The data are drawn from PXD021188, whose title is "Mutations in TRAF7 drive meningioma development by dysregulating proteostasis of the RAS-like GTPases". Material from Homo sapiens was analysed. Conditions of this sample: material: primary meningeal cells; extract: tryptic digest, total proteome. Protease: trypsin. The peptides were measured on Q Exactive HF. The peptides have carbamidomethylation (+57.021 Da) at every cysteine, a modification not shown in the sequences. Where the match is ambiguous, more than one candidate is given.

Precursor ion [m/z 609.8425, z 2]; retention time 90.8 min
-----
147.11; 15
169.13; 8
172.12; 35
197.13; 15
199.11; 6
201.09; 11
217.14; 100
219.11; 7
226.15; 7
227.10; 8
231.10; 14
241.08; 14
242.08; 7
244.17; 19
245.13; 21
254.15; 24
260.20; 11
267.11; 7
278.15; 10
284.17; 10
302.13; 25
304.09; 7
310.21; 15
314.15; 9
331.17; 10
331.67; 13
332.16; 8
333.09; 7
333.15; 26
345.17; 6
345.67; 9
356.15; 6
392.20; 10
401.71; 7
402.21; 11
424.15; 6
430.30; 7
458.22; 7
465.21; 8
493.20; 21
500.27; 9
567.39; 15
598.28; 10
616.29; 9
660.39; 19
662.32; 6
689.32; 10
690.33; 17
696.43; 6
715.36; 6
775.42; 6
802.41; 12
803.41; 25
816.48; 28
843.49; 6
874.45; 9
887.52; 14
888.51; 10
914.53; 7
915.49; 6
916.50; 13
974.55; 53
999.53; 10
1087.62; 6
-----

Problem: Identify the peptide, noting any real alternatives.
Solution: MLSAGVTEAVLK (confidence 99%)

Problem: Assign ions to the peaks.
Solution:
147.11	y1
217.14	a2
245.13	b2
260.20	y2
302.13	internal-TEA
314.15	b3-H2O
332.16	b3
430.30	y4
660.39	y6
816.48	y8
887.52	y9
974.55	y10